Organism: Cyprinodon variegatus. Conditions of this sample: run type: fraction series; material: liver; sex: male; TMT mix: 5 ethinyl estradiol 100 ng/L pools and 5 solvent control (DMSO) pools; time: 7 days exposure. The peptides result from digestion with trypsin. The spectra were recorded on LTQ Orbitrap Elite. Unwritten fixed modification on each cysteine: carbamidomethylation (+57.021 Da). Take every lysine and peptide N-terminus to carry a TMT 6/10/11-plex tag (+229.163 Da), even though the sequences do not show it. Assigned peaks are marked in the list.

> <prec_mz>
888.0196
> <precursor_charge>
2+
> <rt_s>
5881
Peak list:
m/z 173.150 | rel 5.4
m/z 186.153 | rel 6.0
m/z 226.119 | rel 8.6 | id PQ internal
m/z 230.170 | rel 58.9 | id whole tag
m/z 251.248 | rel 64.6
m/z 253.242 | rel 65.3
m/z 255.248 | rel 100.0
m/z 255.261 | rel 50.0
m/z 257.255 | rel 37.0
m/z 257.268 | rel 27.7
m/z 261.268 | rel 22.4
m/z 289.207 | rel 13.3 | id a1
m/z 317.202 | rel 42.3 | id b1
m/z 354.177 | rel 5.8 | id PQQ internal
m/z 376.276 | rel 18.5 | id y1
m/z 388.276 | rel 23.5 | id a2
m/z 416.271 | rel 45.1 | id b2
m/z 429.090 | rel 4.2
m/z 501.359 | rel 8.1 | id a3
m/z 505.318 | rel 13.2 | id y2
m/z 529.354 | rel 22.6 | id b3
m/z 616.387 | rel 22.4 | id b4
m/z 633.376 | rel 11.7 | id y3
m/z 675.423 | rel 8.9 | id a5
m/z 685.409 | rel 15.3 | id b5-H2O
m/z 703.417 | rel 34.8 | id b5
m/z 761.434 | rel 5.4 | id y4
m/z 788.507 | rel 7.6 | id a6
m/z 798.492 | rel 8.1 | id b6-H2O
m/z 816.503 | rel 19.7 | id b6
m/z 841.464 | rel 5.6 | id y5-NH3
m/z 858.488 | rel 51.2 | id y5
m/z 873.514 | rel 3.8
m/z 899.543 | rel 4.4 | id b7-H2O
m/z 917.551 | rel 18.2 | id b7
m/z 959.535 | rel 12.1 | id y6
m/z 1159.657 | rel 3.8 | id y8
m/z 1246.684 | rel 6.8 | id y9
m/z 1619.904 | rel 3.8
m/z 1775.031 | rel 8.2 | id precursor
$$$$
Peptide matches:
  SVISSITPQQEK (99%)
PTMs: only the fixed ones
Error: +0.2 ppm
Explained intensity: 56%
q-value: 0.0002
Source protein: ATP synthase subunit b (A0A3Q2CIH7)
Residues: 218-229
Protein's organism: Cyprinodon variegatus
Residues whose order the peaks leave open: none